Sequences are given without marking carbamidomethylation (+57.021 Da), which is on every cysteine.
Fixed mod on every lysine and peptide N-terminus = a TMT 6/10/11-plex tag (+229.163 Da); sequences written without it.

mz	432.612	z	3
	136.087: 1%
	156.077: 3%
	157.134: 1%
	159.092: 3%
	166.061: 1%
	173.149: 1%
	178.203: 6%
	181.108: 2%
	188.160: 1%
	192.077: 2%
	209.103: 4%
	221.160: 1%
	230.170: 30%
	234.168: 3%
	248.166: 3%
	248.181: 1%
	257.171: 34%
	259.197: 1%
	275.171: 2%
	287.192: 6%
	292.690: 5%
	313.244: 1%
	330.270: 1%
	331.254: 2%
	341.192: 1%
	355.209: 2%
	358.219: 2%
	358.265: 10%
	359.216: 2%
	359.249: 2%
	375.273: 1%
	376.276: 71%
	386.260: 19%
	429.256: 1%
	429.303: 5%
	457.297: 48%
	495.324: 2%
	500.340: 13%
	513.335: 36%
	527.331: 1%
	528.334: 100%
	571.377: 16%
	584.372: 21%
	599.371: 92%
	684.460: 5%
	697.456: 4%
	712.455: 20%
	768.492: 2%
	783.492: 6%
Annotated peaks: int. AH-28 181.108 | int. AH 209.103 | whole tag 230.170 | y2(2+) 257.171 | y3(2+) 292.690 | y1-18 358.265 | y1-17 359.249 | y1 376.276 | y2-18 495.324 | y2 513.335 | a3 571.377 | y3 584.372 | b3 599.371 | a4 684.460 | y4 697.456 | b4 712.455 | b5 783.492
Peptide: QLQLAHK (about even, 55%) / another sequence or form (about even, 45%)
Precursor neutral mass: 1294.814 Da

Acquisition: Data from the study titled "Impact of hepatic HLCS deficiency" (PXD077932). This one is from Mus musculus. Experimental condition: run type: fraction series; material: liver; genotype: Hlcs floxed; time: 24 h fasted; tmt mix: eGFP-injected control and iCre-injected Hlcs liver knockout; fraction: 12. The digesting enzyme was trypsin. Mass spectrometer: Orbitrap Fusion Lumos. Fragmentation method: HCD.